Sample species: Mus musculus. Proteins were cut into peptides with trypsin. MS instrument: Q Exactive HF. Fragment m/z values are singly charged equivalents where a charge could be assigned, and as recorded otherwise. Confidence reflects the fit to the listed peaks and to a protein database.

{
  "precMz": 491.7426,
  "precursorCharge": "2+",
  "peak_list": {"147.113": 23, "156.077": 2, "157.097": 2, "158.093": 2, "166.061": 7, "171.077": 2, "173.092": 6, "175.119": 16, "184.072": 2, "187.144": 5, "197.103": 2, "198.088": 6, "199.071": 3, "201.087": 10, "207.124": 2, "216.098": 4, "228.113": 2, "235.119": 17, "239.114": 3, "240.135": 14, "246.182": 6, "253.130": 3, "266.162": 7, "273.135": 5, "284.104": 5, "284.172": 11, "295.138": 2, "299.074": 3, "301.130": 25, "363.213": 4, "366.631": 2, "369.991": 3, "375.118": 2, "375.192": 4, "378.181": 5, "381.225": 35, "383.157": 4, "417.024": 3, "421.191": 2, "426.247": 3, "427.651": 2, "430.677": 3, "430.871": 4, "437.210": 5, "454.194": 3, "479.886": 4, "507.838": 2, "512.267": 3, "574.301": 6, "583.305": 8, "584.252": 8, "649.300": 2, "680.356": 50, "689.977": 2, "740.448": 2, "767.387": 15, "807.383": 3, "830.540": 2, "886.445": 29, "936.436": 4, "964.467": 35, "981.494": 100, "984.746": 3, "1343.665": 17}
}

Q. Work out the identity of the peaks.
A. 147.113 y1 +K | 284.172 y2 +H | 381.225 y3 +P | 512.267 y4 +M | 583.305 y5 +A | 680.356 y6 +P | 767.387 y7 +S | 216.098 b2 +QS | 266.162 y2-H2O | 363.213 y3-H2O | 375.192 y7-H2O²⁺ | 198.088 b2-H2O | 199.071 b2-NH3 | 383.157 b4-NH3 | 454.194 b5-NH3 | 584.252 b6-H2O

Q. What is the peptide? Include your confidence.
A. QSSPAMPHK (99%)

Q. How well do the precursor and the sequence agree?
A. The expected m/z is 491.7424, making the error +0.5 ppm.

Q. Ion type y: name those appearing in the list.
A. y1, y2, y3, y4, y5, y6 and y7.